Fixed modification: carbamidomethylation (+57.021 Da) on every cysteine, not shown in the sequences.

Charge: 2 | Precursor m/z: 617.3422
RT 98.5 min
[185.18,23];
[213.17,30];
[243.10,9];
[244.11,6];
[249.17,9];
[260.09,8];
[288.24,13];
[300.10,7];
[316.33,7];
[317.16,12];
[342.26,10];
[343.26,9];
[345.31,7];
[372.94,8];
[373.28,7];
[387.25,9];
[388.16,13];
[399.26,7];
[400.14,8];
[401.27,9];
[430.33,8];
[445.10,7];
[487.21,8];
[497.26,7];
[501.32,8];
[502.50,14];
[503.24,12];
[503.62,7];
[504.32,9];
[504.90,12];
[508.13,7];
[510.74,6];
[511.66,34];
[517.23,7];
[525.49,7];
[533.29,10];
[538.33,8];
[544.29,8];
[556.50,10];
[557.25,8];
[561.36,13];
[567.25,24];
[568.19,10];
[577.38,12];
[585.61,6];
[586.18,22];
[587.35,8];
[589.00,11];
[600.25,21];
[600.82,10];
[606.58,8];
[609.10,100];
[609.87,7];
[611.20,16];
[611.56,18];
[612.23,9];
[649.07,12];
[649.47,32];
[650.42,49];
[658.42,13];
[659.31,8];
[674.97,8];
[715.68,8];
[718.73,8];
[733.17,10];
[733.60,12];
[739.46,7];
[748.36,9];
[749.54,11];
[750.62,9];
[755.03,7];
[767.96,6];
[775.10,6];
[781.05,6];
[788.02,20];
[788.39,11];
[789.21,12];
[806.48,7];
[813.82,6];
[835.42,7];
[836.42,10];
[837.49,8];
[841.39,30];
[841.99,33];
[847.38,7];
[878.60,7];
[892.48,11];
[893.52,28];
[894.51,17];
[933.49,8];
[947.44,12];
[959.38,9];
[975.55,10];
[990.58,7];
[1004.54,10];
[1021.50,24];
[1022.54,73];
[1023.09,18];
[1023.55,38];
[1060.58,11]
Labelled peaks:
mz,ion
288.24,y2 +LR
387.25,y3 +V
649.47,y5 +FD
748.36,y6 +V
835.42,y7 +S
892.48,y8 +G
1021.50,y9 +E
511.66,y9^2
213.17,b2 +VI
342.26,b3 +E
399.26,b4 +G
847.38,b8
1004.54,y9-NH3
567.25,b6-H2O
185.18,a2
502.50,y4 or y9-H2O^2
568.19,b6-H2O isotope
Candidate: VIEGSVFDVLR
Chance of being right: 99%
Mods: none; Elemental formula: C56H92N14O17; Bonds covered: 7 of 10; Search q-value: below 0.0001; Protein's organism: Prymnesium parvum; Neutral mass: 1232.670 Da; Stretches of unproven order: V1-I2, F7-D8, L10-R11

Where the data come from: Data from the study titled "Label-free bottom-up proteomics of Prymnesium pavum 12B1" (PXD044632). The sample comes from Prymnesium parvum. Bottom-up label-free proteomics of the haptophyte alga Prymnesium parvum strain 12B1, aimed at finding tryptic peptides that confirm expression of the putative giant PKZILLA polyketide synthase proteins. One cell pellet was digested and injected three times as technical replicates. Sample conditions: strain: 12B1; material: lyophilized cell pellet; extract: tryptic peptides (urea/SDS lysate). Digestion of the proteins employed trypsin. Peptides were fragmented with CID and the spectra were recorded on Orbitrap Fusion. Fragment m/z values are accurate only to about 0.5.